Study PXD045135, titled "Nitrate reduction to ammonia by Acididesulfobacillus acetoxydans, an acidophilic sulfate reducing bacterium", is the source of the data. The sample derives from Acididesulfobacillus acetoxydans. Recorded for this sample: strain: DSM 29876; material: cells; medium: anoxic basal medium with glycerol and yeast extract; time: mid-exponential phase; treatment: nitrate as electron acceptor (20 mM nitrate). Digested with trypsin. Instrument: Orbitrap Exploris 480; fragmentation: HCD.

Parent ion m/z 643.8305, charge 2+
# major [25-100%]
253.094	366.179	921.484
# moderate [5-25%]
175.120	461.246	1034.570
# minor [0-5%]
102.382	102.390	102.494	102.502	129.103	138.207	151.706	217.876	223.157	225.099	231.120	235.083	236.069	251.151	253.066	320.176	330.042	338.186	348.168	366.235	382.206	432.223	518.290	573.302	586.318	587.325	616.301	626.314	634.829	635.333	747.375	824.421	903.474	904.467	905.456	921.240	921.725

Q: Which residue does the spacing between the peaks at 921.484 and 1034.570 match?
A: Observed 113.086, residue mass 113.084, matched to leucine or isoleucine (L/I).

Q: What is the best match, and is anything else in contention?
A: DHIPTYKAADR
Estimated confidence: confident

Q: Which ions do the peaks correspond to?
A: y1 (175.120), int HI-CO (223.157), a2 (225.099), b2-H2O (235.083), int HI (251.151), b2 (253.094), a3 (338.186), b3-H2O (348.168), b3 (366.179), y4 (432.223), y8++ (461.246), y10++ (586.318), p-H2O++ (634.829), y8-H2O (903.474), y8 (921.484), y9 (1034.570)

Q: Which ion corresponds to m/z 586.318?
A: At m/z 586.318: y10++, corresponding to the last 10 residues (HIPTYKAADR), charge 2+.